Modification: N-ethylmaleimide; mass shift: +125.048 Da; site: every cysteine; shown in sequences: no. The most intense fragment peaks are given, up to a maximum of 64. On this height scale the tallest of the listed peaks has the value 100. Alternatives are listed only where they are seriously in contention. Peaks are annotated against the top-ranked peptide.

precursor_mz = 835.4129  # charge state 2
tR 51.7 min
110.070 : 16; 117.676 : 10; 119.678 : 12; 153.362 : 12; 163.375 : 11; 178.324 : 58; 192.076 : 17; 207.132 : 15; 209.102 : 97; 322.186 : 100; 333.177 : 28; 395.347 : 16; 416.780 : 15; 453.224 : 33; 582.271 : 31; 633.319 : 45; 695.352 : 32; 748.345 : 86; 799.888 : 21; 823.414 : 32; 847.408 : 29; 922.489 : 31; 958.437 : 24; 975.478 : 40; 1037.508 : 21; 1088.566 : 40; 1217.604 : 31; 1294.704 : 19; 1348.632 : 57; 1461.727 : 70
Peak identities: 333.177 = y3, 633.319 = y7, 748.345 = y8, 847.408 = y9, 975.478 = y10, 1088.566 = y11, 1217.604 = y12, 1348.632 = y13, 1461.727 = y14, 799.888 = y15²⁺, 209.102 = b2, 322.186 = b3, 453.224 = b4, 582.271 = b5, 695.352 = b6, 823.414 = b7, 922.489 = b8, 1037.508 = b9, 958.437 = y10-NH3, 110.070 = H immonium
Matches:
* AHLMEIQVN(deam)GGSVADK (very high, 99%)
Modifications: deamidation on N9; Error: -1.7 ppm; Intensity explained: 82%; Observed mass: 1668.811 Da

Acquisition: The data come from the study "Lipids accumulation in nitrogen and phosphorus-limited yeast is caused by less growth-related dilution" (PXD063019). Organisms in this study: Yarrowia lipolytica and Rhodotorula toruloides. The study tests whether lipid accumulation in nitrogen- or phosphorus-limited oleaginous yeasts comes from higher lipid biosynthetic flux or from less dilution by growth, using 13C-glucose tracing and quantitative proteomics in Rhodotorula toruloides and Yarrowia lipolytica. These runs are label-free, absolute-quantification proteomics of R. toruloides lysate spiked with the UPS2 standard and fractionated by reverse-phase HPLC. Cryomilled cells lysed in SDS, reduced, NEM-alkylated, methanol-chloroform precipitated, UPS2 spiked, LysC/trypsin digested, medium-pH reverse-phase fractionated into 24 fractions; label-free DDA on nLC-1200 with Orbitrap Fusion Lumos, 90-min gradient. Sample details: strain: IFO0880; material: cells; method: label-free data-dependent acquisition, Orbitrap Fusion Lumos. Digest: trypsin. Fragmentation = HCD.